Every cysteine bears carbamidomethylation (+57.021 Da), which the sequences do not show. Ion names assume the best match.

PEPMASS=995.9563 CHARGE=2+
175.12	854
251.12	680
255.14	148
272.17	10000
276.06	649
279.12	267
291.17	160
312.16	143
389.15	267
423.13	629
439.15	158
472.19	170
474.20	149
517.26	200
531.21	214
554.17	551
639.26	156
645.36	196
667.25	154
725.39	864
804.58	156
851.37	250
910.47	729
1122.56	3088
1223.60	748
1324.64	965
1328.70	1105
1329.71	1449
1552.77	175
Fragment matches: 175.12 y1, 251.12 a2, 255.14 y2-NH3, 272.17 y2, 276.06 internal CD, 279.12 b2, 389.15 internal CDL, 423.13 internal FCD, 439.15 b3, 554.17 b4, 667.25 b5, 725.39 y7, 910.47 y9, 1122.56 y11, 1223.60 y12, 1324.64 y13, 1552.77 y15
Ranking:
#1 MFCDLTTPDGQPAVADPR (0.75)
#2 MFCDITTPDGQPAVADPR (0.25)
The I/L forms fit the peaks equally well.
Precursor neutral mass: 1989.898 Da

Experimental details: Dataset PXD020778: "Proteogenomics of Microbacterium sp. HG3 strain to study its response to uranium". The sample was obtained from Microbacterium sp. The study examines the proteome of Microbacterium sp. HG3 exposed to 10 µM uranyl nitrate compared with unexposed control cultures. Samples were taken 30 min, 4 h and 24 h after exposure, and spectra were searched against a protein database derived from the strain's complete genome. Sample details: strain: HG3. Protein digestion was performed with trypsin. Instrument | Q Exactive HF.